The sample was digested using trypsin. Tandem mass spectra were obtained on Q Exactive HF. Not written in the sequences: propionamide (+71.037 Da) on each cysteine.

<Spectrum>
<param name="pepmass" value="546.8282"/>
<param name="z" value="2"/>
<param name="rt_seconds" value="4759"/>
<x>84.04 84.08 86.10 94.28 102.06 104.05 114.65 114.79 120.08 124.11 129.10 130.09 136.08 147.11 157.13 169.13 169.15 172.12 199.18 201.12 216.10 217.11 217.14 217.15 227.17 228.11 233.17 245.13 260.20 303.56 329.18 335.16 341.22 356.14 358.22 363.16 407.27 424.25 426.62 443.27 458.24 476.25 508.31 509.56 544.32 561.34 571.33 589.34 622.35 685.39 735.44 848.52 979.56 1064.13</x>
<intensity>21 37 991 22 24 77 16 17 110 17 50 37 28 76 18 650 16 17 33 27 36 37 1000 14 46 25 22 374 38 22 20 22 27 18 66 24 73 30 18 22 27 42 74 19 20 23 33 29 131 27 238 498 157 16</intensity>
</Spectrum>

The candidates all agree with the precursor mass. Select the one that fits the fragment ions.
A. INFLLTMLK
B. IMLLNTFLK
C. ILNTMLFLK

B (IMLLNTFLK). Tally of matched b and y ions: 3 for A, 10 for B and 6 for C.

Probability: 0.99
Fragment ions: 147.11 y(1) +K; 260.20 y(2) +L; 407.27 y(3) +F; 508.31 y(4) +T; 622.35 y(5) +N; 735.44 y(6) +L; 848.52 y(7) +L; 979.56 y(8) +M; 245.13 b(2) +IM; 358.22 b(3) +L; 129.10 y(1)-H2O; 130.09 y(1)-NH3; 217.14 a(2); 199.18 internal LL-CO; 216.10 internal NT; 227.17 internal LL; 329.18 internal LNT; 341.22 internal LLN; 363.16 internal NTF; 476.25 internal LNTF; 84.08 immonium K-NH3; 86.10 immonium L/I; 104.05 immonium M; 120.08 immonium F